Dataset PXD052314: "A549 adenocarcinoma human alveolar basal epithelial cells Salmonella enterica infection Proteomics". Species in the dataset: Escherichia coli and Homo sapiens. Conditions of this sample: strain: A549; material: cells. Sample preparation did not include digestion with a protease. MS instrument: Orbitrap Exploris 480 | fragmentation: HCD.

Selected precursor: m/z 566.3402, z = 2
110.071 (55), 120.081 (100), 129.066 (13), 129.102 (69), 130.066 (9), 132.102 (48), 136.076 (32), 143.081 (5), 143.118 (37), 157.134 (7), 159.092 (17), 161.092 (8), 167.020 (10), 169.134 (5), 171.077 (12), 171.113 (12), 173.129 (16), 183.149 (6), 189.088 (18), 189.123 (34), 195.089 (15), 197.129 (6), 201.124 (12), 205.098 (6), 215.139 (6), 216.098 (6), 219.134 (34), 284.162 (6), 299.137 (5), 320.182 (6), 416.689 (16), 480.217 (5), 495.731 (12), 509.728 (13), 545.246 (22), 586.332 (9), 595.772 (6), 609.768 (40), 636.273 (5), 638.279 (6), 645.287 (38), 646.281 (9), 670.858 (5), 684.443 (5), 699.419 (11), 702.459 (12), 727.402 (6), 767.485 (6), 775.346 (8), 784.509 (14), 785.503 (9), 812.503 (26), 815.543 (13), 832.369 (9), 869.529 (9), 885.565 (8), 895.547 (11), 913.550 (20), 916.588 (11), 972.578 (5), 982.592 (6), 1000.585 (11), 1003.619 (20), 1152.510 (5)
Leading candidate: GASTIRLLTSL
Probability: 99%
Could also be: -
Modifications: none
Molecular formula: C49H90N14O16
Calculated mass: 1130.6659 Da
Mass error: -0.1 ppm
Explained intensity: 28%
Backbone bonds with an ion: 9 of 10
Species: Homo sapiens
Precursor neutral mass: 1130.666 Da
Residues the ladder does not order: G1-A2
Peaks accounted for:
132.102 → y1
219.134 → y2
320.182 → y3
702.459 → y6
815.543 → y7
916.588 → y8
1003.619 → y9
129.066 → b2
216.098 → b3
586.332 → b6
699.419 → b7
812.503 → b8
913.550 → b9
1000.585 → b10
201.124 → y2-H2O
684.443 → y6-H2O
299.137 → b4-H2O
895.547 → b9-H2O
784.509 → a8